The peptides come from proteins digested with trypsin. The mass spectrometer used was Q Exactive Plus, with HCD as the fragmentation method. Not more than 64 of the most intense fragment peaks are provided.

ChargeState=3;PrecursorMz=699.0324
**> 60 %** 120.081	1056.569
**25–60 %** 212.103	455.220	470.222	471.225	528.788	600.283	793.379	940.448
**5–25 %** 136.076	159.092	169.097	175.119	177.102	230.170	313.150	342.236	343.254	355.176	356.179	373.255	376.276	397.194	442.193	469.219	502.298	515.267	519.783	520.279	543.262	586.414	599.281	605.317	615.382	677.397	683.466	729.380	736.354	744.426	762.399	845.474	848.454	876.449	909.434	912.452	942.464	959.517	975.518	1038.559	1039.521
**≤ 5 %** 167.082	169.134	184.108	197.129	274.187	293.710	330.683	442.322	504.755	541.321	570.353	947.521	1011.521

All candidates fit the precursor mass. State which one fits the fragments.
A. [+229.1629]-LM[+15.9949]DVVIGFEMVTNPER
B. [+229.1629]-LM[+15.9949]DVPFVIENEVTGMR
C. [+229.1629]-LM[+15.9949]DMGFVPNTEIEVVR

Chosen: C ([+229.1629]-LM[+15.9949]DMGFVPNTEIEVVR). A count of matched b and y ions gives 4 for A, 3 for B and 16 for C.

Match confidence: 0.99
Explained peaks: 120.081 = imm(F), 1056.569 = y9+, 940.448 = b6+, 793.379 = b5+, 528.788 = y9++, 212.103 = int PN, 845.474 = y7+, 1039.521 = b7+, 615.382 = y5+, 230.170 = intact tag, 876.449 = b6-CH4SO+, 959.517 = y8+, 175.119 = y1+, 605.317 = b3+, 520.279 = y9-NH3++, 519.783 = y9-H2O++, 912.452 = a6+, 502.298 = y4+, 744.426 = y6+, 373.255 = y3+, 975.518 = b7-CH4SO+, 729.380 = b5-CH4SO+, 313.150 = int PNT, 736.354 = b4+, 343.254 = b1+, 442.193 = int PNTE, 1038.559 = y9-H2O+, 184.108 = int PN-CO, 541.321 = b3-CH4SO+, 274.187 = y2+, 169.134 = int VP-CO, 1011.521 = a7+, 197.129 = int VP